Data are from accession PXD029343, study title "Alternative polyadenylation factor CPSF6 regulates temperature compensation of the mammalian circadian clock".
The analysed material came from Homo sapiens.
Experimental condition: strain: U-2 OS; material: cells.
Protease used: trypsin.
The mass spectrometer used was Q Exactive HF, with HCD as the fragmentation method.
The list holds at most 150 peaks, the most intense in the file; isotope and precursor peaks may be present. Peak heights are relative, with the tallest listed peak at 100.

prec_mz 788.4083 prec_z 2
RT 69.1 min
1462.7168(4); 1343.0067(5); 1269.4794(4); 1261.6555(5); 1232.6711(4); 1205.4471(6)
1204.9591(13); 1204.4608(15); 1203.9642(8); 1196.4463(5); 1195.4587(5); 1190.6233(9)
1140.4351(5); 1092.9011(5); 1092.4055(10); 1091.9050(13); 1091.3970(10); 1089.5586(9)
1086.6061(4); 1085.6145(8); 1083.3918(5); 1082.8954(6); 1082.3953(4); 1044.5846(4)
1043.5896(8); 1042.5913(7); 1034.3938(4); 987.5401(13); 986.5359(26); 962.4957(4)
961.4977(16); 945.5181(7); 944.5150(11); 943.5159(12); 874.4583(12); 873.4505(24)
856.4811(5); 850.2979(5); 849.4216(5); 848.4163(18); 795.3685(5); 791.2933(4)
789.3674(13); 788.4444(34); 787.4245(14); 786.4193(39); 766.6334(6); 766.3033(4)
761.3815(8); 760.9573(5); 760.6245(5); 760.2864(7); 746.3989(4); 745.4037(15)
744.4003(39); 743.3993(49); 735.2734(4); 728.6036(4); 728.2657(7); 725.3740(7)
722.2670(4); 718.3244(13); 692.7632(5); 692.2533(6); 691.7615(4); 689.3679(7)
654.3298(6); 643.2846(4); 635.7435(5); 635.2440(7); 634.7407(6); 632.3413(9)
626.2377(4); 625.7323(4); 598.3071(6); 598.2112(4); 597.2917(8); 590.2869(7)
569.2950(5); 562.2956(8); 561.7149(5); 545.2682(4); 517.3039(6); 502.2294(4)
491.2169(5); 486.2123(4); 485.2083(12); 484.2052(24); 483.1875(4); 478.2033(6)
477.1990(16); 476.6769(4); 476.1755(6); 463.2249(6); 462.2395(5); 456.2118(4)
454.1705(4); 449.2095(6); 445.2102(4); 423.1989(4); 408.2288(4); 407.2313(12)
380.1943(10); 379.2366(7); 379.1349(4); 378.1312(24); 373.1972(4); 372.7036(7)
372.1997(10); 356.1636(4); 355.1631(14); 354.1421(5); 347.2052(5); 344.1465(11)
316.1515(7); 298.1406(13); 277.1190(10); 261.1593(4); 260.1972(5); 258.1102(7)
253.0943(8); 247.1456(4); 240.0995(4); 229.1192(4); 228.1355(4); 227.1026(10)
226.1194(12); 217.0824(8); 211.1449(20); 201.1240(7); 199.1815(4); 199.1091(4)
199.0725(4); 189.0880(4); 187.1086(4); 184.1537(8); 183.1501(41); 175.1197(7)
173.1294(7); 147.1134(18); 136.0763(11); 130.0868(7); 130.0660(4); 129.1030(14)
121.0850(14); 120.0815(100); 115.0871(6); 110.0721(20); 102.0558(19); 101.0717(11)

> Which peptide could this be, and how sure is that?
  IN(+0.98)DFVLSPGPQPYK (near certain, 98%)

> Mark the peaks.
101.0717 → immonium Q
120.0815 → immonium F
121.0850 → immonium F isotope
129.1030 → y1-H2O
130.0868 → y1-NH3
136.0763 → immonium Y
147.1134 → y1
201.1240 → a2
229.1192 → b2
316.1515 → a3
344.1465 → b3
378.1312 → int(N(+0.98)DF)
379.1349 → int(N(+0.98)DF) isotope
380.1943 → int(PGPQ)
407.2313 → y3
463.2249 → a4
477.1990 → int(N(+0.98)DFV)
478.2033 → int(N(+0.98)DFV) isotope
491.2169 → b4
590.2869 → b5
632.3413 → y5
689.3679 → y6
786.4193 → y7
787.4245 → y7 isotope
873.4505 → y8
874.4583 → y8 isotope
986.5359 → y9
987.5401 → y9 isotope
1085.6145 → y10
1232.6711 → y11
1462.7168 → y13

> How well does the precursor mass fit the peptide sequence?
The m/z should be 788.4063 in theory, so the error is +2.5 ppm.

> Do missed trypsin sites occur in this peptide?
None.

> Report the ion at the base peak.
The peak at m/z 120.0815 comes from immonium F, that is, the immonium ion of phenylalanine.

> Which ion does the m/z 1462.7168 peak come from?
The ion y13 accounts for m/z 1462.7168: the last 13 residues (NDFVLSPGPQPYK), charge 1+.